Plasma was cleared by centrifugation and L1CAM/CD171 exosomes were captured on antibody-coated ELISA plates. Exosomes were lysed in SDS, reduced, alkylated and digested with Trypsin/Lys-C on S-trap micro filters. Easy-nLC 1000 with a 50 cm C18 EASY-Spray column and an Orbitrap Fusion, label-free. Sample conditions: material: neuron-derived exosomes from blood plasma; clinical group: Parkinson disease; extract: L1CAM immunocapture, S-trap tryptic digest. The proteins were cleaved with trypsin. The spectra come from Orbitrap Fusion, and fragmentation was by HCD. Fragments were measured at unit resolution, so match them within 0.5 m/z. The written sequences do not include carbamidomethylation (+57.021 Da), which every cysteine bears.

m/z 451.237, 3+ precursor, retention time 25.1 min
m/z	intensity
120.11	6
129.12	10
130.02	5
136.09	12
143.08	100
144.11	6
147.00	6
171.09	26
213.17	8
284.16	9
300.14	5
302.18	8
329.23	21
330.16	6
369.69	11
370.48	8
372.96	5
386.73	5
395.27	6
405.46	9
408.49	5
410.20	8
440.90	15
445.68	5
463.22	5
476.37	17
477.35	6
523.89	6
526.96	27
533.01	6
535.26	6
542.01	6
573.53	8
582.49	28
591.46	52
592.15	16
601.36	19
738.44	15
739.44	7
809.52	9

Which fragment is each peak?
329.23 y3, 601.36 y6, 738.44 y7, 369.69 y7^2, 809.52 y8, 405.46 y8^2, 440.90 y9^2, 476.37 y10^2, 526.96 y11^2, 591.46 y12^2, 171.09 b2, 300.14 b3, 582.49 y12-H2O^2, 143.08 a2, 739.44 y7 iso1

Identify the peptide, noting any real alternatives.
AVETAAAHGSKPNV - 99%